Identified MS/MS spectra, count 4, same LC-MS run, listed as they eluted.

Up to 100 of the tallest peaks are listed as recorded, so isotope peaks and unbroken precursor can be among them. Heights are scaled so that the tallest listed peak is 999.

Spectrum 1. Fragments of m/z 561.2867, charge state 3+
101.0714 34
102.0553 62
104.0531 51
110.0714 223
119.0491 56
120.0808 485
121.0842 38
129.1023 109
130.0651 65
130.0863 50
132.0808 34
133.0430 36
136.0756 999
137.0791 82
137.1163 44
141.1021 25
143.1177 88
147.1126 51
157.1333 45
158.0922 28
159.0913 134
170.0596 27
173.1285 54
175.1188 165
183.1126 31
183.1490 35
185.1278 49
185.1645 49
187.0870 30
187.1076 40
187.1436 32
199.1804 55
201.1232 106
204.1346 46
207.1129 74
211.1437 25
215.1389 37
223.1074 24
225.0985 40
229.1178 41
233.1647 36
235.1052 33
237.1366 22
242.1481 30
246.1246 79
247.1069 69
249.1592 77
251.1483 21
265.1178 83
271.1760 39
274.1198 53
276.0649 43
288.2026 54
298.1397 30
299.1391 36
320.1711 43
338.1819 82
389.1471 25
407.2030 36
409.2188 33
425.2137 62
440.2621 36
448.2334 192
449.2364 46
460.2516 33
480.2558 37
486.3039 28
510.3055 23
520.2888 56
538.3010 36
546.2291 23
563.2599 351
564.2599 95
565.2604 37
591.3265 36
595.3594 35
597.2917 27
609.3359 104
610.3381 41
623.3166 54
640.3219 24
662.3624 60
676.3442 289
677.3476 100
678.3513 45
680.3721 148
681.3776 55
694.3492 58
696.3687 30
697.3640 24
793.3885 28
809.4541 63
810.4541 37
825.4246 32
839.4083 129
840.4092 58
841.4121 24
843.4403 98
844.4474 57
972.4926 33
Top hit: SIHSLAAYYIDC[+57.0215]IR - 0.99
Fragment matches: 110.07 H immonium | 133.04 C(cam) immonium | 136.08 Y immonium | 137.08 Y immonium+i | 157.13 internal LA-CO | 158.09 y1-NH3 | 173.13 a2 | 175.12 y1 | 183.11 b2-H2O | 185.13 internal LA | 201.12 b2 | 207.11 internal AY-CO | 225.10 internal HS | 229.12 internal ID | 235.11 internal AY | 246.12 internal C[+57.0215]I-CO | 251.15 internal IH | 271.18 y2-NH3 | 274.12 internal C[+57.0215]I | 276.06 internal DC[+57.0215] | 288.20 y2 | 320.17 b3-H2O | 338.18 b3 | 389.15 internal IDC[+57.0215] | 407.20 b4-H2O | 409.22 internal HSLA | 425.21 b4 | 448.23 y3 | 449.24 y3+i | 510.31 a5 | 520.29 b5-H2O | 538.30 b5 | 546.23 y4-NH3 | 563.26 y4 | 564.26 y4+i | 565.26 y4+2i | 591.33 b6-H2O | 609.34 b6 | 610.34 b6+i | 662.36 b7-H2O | 676.34 y5 | 677.35 y5+i | 678.35 y5+2i | 680.37 b7 | 681.38 b7+i | 825.42 b8-H2O | 839.41 y6 | 840.41 y6+i | 841.41 y6+2i | 843.44 b8 | 844.45 b8+i

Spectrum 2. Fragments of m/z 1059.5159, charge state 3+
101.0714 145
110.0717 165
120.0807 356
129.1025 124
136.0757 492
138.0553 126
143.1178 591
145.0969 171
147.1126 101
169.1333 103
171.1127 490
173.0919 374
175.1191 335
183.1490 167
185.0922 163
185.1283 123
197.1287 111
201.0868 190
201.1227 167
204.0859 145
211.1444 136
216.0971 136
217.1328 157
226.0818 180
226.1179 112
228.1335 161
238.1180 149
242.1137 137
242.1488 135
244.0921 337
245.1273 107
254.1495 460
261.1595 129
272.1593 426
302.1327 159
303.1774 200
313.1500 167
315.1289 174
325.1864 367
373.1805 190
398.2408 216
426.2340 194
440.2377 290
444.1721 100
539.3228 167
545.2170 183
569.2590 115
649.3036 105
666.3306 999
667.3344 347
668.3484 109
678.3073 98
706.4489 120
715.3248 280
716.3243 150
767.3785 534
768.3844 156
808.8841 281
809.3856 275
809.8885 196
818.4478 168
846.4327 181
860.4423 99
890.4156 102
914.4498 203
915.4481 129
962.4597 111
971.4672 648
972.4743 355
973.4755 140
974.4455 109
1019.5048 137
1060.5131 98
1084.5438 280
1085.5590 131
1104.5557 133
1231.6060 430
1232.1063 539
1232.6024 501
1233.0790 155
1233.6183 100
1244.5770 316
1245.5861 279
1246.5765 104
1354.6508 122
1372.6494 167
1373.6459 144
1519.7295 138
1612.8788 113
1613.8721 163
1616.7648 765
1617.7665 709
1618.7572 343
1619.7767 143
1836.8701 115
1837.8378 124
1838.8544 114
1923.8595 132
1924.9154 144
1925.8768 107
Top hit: AVTAENEPSAGLLSGYPFQC[+57.0215]LGFTPEHQR - 0.99
Fragment matches: 101.07 Q immonium | 110.07 H immonium | 120.08 F immonium | 136.08 Y immonium | 143.12 a2 | 145.10 internal TA-CO | 171.11 b2 | 173.09 internal TA | 175.12 y1 | 185.09 internal PS | 201.09 internal AE | 201.12 internal VT | 216.10 internal SAG | 217.13 internal PF-CO | 226.08 internal EN-H2O | 242.15 internal AGL | 244.09 internal EN | 245.13 internal PF | 254.15 b3-H2O | 272.16 b3 | 302.13 internal TAE | 303.18 y2 | 313.15 internal PSAG | 315.13 internal AEN | 325.19 b4-H2O | 426.23 internal PSAGL | 440.24 y3 | 444.17 internal AENE | 569.26 b6-NH3 | 649.30 y5-NH3 | 666.33 y5 | 667.33 y5+i | 678.31 y11-NH3(2+) | 715.32 b7 | 716.32 b7+i | 767.38 y6 | 768.38 y6+i | 808.88 y13(2+) | 809.39 y13(2+)+i | 809.89 y13(2+)+2i | 890.42 y14(2+) | 914.45 y7 | 915.45 y7+i | 962.46 y16(2+) | 971.47 y8 | 972.47 y8+i | 973.48 y8+2i | 1084.54 y9 | 1231.61 y22(2+) | 1232.11 y22(2+)+i | 1232.60 y22(2+)+2i | 1244.58 y10 | 1245.59 y10+i | 1354.65 y11-H2O | 1372.65 y11 | 1373.65 y11+i | 1519.73 y12 | 1616.76 y13 | 1617.77 y13+i | 1618.76 y13+2i | 1836.87 y15 | 1923.86 y16

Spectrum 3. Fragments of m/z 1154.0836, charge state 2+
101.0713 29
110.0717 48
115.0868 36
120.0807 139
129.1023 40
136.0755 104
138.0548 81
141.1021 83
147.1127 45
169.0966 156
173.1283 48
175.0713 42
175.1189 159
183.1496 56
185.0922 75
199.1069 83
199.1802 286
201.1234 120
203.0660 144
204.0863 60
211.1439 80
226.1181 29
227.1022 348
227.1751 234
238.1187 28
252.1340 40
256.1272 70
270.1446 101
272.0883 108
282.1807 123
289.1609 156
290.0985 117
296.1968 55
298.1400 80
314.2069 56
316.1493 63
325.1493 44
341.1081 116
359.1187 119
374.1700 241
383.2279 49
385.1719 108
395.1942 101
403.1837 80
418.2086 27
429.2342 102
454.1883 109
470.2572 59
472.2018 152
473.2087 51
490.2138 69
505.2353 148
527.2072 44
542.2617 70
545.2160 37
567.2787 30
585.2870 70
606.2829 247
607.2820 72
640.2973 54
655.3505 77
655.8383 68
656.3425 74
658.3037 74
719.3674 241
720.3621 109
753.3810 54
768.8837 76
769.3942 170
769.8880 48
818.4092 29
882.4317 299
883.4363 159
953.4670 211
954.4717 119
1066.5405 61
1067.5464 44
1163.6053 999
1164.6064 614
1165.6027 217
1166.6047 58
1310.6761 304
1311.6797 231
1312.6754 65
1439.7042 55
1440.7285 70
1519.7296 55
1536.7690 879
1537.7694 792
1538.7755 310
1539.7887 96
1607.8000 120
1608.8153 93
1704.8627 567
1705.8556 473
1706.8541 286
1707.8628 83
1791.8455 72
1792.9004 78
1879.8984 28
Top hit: ILSDSSPAPEFPLAYLTSENR - 0.99
Fragment matches: 120.08 F immonium | 136.08 Y immonium | 141.10 internal PA-CO | 169.10 internal PA | 173.13 internal LS-CO | 175.07 internal SS | 175.12 y1 | 183.15 internal PL-CO | 185.09 internal SP | 199.11 internal PE-CO | 199.18 a2 | 201.12 internal LS | 203.07 internal SD | 211.14 internal PL | 227.10 internal PE | 227.18 b2 | 238.12 internal SPA-H2O | 256.13 internal SPA | 272.09 internal SDS-H2O | 282.18 internal PLA | 289.16 y2 | 290.10 internal SDS | 296.20 b3-H2O | 298.14 internal APE | 314.21 b3 | 316.15 internal LSD | 374.17 internal PEF | 395.19 internal PAPE | 403.18 internal LSDS | 418.21 y3 | 429.23 b4 | 505.24 y4 | 542.26 internal PAPEF | 585.29 b6-H2O | 606.28 y5 | 607.28 y5+i | 655.84 y11(2+) | 656.34 y11(2+)+i | 719.37 y6 | 720.36 y12(2+) | 753.38 b8-H2O | 768.88 y13(2+) | 882.43 y7 | 883.44 y7+i | 953.47 y8 | 954.47 y8+i | 1163.61 y10 | 1164.61 y10+i | 1165.60 y10+2i | 1166.60 y10+3i | 1310.68 y11 | 1311.68 y11+i | 1312.68 y11+2i | 1439.70 y12 | 1519.73 y13-NH3 | 1536.77 y13 | 1537.77 y13+i | 1538.78 y13+2i | 1539.79 y13+3i | 1607.80 y14 | 1608.82 y14+i | 1704.86 y15 | 1705.86 y15+i | 1706.85 y15+2i | 1707.86 y15+3i

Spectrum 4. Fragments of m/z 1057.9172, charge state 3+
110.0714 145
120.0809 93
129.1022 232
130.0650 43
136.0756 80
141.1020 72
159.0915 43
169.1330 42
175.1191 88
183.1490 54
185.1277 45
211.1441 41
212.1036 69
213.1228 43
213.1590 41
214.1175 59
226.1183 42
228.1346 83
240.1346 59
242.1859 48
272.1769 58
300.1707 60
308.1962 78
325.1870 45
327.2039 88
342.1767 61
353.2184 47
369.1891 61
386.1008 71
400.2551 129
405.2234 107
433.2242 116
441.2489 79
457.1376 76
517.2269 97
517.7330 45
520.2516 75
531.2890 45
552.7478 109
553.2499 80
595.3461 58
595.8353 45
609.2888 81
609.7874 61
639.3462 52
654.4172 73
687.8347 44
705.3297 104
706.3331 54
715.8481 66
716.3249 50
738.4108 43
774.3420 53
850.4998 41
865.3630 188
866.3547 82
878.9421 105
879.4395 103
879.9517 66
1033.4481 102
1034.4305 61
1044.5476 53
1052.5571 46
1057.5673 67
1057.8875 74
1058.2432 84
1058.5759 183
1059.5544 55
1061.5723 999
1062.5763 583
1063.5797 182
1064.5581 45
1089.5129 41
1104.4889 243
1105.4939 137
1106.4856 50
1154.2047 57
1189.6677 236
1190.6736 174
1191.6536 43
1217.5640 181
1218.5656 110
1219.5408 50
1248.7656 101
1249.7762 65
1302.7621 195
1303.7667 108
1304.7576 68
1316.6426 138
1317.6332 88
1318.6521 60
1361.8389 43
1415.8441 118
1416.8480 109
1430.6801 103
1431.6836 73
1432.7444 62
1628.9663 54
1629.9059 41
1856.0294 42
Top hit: [-17.0265]-QAIHSGQC[+57.0215]PAAIVGGINVLLKPNTSVQFLR - 0.99
Fragment matches: 110.07 H immonium | 120.08 F immonium | 175.12 y1 | 185.13 internal AI | 212.10 internal PN | 213.16 internal IV | 214.12 internal NV | 228.13 internal IN | 240.13 internal PAA | 242.19 internal LK | 327.20 internal INV | 342.18 internal GGIN | 353.22 internal PAAI | 405.22 a4 | 433.22 b4 | 441.25 internal KPNT | 517.23 b10(2+) | 517.73 b10(2+)+i | 520.25 b5 | 531.29 y9(2+) | 552.75 b11(2+) | 553.25 b11(2+)+i | 595.35 y10(2+) | 609.29 b12(2+) | 609.79 b12(2+)+i | 705.33 b7 | 706.33 b7+i | 715.85 b15(2+) | 865.36 b8 | 878.94 b18(2+) | 879.44 b18(2+)+i | 1033.45 b10 | 1044.55 y9-NH3 | 1061.57 y9 | 1062.58 y9+i | 1063.58 y9+2i | 1104.49 b11 | 1105.49 b11+i | 1189.67 y10 | 1190.67 y10+i | 1217.56 b12 | 1218.57 b12+i | 1302.76 y11 | 1303.77 y11+i | 1316.64 b13 | 1415.84 y12 | 1416.85 y12+i | 1430.68 b15 | 1431.68 b15+i | 1628.97 y14

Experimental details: Sample origin: Homo sapiens. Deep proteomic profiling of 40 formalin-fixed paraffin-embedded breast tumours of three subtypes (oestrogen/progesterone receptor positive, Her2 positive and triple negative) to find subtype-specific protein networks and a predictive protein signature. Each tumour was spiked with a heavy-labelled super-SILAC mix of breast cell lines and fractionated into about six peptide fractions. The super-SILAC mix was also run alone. Experimental condition: material: breast tumour tissue (FFPE) spiked with super-SILAC mix. Fragmented using HCD.